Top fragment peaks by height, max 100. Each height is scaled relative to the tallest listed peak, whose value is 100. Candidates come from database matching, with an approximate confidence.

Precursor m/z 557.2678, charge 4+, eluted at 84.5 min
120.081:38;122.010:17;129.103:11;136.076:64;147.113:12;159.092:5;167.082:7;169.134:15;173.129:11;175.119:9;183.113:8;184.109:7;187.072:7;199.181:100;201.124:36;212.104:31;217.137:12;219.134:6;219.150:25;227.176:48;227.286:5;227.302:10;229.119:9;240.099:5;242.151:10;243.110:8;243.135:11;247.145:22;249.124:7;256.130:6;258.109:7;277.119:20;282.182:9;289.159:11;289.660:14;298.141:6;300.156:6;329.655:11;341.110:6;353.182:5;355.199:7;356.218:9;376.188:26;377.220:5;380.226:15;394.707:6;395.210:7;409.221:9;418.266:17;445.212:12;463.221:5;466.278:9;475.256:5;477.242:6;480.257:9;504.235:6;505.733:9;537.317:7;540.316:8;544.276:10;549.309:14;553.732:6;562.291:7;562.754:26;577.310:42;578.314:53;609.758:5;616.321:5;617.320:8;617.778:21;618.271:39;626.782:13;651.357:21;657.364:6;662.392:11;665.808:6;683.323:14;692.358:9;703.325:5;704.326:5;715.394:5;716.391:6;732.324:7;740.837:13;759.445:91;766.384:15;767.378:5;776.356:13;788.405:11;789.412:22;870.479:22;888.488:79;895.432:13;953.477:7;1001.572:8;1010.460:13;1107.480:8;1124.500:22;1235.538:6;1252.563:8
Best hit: VFEVSLADLQNDEDNAYRK
How sure: 90%
Modified residues: none
Formula: C96H148N26O35
Share of listed intensity explained: 34%
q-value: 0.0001
Protein match: Small ribosomal subunit protein eS1y (RPS3AB, Q42262)
Residues: 65-83
Species: Arabidopsis thaliana
Neutral mass: 2225.042 Da
Stretches of unproven order: V1-F2, Y17-R18
Annotation:
120.081 immonium F
129.103 y1-H2O
136.076 immonium Y
147.113 y1
219.150 a2
247.145 b2
256.130 y6³⁺
300.156 int. LAD
376.188 b3
463.221 int. FEVS
466.278 y3
475.256 b4
505.733 y8²⁺
537.317 y4
544.276 b5-H2O
562.291 b5
562.754 y9²⁺
617.778 y10-H2O²⁺
618.271 y10-NH3²⁺
626.782 y10²⁺
651.357 y5
657.364 b6-H2O
683.323 y11²⁺
732.324 y12-NH3²⁺
740.837 y12²⁺
766.384 y6
776.356 y13²⁺
895.432 y7
1010.460 y8
1107.480 y9-NH3
1124.500 y9
1235.538 y10-NH3
1252.563 y10

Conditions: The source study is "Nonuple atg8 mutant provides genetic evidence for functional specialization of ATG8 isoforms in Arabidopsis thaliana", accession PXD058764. Sample organism: Arabidopsis thaliana. The sample: strain: Col-0; material: seedlings, 7-day-old; extract: streptavidin pull-down of biotinylated proteins, on-bead trypsin digest. Proteolysis: trypsin. Acquisition: HCD on Orbitrap Exploris 480.